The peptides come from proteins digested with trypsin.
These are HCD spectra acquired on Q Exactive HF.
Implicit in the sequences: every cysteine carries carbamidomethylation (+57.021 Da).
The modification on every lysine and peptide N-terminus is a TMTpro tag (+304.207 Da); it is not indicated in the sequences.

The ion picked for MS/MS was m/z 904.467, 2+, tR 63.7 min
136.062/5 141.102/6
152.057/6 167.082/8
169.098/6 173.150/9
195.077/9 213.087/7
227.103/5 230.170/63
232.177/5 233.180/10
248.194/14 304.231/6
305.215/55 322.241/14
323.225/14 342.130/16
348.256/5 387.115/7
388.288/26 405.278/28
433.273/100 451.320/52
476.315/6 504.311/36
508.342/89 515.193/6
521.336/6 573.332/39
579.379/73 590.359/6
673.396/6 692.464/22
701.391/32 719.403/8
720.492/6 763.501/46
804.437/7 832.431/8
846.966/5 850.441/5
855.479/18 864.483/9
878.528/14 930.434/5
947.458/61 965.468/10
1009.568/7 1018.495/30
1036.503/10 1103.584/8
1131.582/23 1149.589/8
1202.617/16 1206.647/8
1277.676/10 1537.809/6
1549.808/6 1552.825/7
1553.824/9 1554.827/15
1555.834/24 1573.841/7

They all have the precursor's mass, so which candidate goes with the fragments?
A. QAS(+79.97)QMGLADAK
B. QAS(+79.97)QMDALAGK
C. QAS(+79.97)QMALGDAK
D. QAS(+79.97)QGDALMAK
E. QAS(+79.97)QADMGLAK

Choice B (QAS(+79.97)QMDALAGK). A count of matched b and y ions gives 5 for A, 9 for B, 5 for C, 4 for D and 5 for E.

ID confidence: almost certain
Peaks accounted for:
305.22: tag ion
405.28: a1
433.27: b1
451.32: y1
476.32: a2
504.31: b2
508.34: y2
573.33: b3-H3PO4
579.38: y3
692.46: y4
701.39: b4-H3PO4
763.50: y5
832.43: b5-H3PO4
855.48: prec-H3PO4++
878.53: y6
947.46: b6-H3PO4
1009.57: y7
1018.50: b7-H3PO4
1131.58: b8-H3PO4
1202.62: b9-H3PO4
1206.65: y9-H3PO4
1277.68: y10-H3PO4